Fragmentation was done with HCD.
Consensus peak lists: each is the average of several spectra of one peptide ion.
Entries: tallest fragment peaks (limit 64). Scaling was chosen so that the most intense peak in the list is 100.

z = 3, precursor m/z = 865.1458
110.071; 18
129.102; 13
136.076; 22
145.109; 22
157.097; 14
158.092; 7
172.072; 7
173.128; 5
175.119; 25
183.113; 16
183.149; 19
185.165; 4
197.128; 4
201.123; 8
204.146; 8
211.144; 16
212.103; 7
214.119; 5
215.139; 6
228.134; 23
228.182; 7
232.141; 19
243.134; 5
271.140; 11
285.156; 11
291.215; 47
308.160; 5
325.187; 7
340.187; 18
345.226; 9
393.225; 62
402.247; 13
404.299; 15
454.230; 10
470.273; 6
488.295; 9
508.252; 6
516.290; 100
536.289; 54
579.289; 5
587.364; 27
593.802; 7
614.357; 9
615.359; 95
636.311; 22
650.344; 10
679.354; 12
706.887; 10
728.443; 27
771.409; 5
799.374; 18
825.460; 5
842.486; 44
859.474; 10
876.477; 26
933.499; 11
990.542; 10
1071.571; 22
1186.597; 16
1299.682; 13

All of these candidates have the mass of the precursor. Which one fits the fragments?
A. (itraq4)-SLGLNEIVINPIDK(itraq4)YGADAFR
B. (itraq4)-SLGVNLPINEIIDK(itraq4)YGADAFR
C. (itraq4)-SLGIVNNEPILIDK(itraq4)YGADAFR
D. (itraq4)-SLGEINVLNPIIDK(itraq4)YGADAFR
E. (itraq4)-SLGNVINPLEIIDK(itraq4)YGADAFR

(itraq4)-SLGNVINPLEIIDK(itraq4)YGADAFR (E). Looking at matched b and y ions, we get 15 for A, 20 for B, 21 for C, 16 for D and 23 for E.

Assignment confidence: 99%
Identified fragments: 175.119 [y1] | 393.225 [y3] | 508.252 [y4] | 579.289 [y5] | 636.311 [y6] | 799.374 [y7] | 1071.571 [y8] | 536.289 [y8 2+] | 1186.597 [y9] | 593.802 [y9 2+] | 1299.682 [y10] | 650.344 [y10 2+] | 706.887 [y11 2+] | 771.409 [y12 2+] | 876.477 [y14 2+] | 933.499 [y15 2+] | 232.141 [b1] | 345.226 [b2] | 402.247 [b3] | 516.290 [b4] | 615.359 [b5] | 728.443 [b6] | 842.486 [b7] | 158.092 [y1-NH3] | 825.460 [b7-NH3] | 204.146 [a1] | 488.295 [a4] | 587.364 [a5] | 859.474 [precursor-NH3 3+] | 172.072 [int(GN)] | 183.149 [int(PL-CO)] | 211.144 [int(PL)] | 212.103 [int(NP)] | 214.119 [int(NV)] | 215.139 [int(LE-CO)] | 228.134 [int(IN)] | 243.134 [int(LE)] | 271.140 [int(GNV)] | 285.156 [int(LGN)] | 325.187 [int(INP)] | 340.187 [int(PLE)] | 454.230 [int(NPLE)] | 136.076 [Imm-Y] | 145.109 [intact tag]